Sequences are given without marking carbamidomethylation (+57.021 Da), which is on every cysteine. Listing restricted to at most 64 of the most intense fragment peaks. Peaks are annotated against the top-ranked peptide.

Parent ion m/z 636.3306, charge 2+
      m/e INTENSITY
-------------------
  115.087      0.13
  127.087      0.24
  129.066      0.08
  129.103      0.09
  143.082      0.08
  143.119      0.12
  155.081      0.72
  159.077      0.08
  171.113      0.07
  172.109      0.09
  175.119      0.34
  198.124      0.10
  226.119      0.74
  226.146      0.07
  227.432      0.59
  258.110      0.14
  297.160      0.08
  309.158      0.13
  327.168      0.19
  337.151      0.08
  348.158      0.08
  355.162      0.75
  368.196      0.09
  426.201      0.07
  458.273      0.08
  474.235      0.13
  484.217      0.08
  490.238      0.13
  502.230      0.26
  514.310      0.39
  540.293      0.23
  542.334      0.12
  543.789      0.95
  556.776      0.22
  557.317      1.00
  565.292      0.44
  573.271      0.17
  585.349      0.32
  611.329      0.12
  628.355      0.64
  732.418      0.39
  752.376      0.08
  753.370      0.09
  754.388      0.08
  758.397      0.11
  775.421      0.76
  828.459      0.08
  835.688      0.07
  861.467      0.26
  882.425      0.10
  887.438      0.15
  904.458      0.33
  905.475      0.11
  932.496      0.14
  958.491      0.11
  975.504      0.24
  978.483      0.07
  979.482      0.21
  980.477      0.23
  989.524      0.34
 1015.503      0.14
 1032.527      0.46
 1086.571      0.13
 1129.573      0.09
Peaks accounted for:
y1 +R 175.119
y4 +PNK[Carbamyl] 557.317
y5 +A 628.355
y6 +F 775.421
y7 +E 904.458
y8 +A 975.504
y9 +G 1032.527
y10 +P 1129.573
y10²⁺ 565.292
b2 +AA 143.082
b4 +PG 297.160
b5 +A 368.196
y4-NH3 540.293
y5-NH3 611.329
y6-NH3 758.397
y7-NH3 887.438
y8-NH3 958.491
y9-NH3 1015.503
y10-NH3²⁺ 556.776
a2 115.087
internal APG 226.119
internal GAE 258.110
internal AEF 348.158
internal PGAE 355.162
internal PGAEF 502.230
internal PGAEFA 573.271
Top candidate: AAPGAEFAPNK[Carbamyl]R
Confidence: high
Next best: -
Modified residues: carbamylation on K11 | Molecular formula: C55H86N18O17 | Explained intensity: 52% | Cleavages seen: 8 of 11 | Protein's organism: Homo sapiens | Stretches of unproven order: P9-K11

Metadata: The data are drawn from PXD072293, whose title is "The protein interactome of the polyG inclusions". The material is from Homo sapiens. Conditions of this sample: strain: HEK293T; material: cells; genotype: nuclear polyG-EGFP overexpression; treatment: transfection with polyG-EGFP plasmid; time: 48 hours post transfection; extract: purified sarcosyl-insoluble inclusion fraction. Enzymatic digestion was performed using trypsin. Acquired on timsTOF Pro with HCD.